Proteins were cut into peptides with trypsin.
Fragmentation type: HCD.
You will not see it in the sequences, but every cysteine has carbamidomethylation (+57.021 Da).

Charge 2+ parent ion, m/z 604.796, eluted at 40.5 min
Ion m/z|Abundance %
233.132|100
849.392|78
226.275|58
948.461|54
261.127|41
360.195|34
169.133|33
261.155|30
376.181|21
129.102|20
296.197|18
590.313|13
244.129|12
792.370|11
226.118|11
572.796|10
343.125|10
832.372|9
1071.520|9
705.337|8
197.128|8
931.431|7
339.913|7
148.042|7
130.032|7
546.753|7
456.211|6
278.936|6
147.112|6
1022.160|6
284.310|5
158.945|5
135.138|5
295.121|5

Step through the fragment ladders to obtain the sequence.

The neutral mass calculated from the precursor m/z 604.796 and charge 2+ is 1207.577 Da.

y series, read from the C-terminus, starting from water plus a proton (19.018):
y1 147.112: +128.094 = K
y2 261.155: +114.043 = N
y3 376.181: +115.026 = D
y5 590.313: +214.132 = perhaps L/I + T (order unknown)
y6 705.337: +115.024 = D
y7 792.370: +87.033 = S
y8 849.392: +57.022 = G
y9 948.461: +99.069 = V
Spacing between the final y ion and MH+: 260.12 = perhaps L/I + M(+15.99), or P + Y (order unknown)

Series: b; read from: N-terminus; start: a proton (1.007):
b2 261.127: +260.120 = perhaps L/I + M(+15.99), or P + Y (order unknown)
b3 360.195: +99.068 = V

So far the sequence reads (260.120 Da)VGSD(214.132 Da)DNK, with masses in place of the unread parts.

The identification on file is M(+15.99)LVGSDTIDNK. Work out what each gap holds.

260.120: M(+15.99)L, 260.119 by calculation
214.132: TI, 214.132 by calculation
The peptide's calculated mass is 1207.575 Da.

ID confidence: 0.99
Labelled peaks: 129.102 y1-H2O, 147.112 y1, 197.128 b2-CH4SO, 233.132 a2, 244.129 y2-NH3, 261.127 b2, 261.155 y2, 296.197 b3-CH4SO, 360.195 b3, 376.181 y3, 572.796 p-CH4SO++, 590.313 y5, 705.337 y6, 792.370 y7, 832.372 y8-NH3, 849.392 y8, 931.431 y9-NH3, 948.461 y9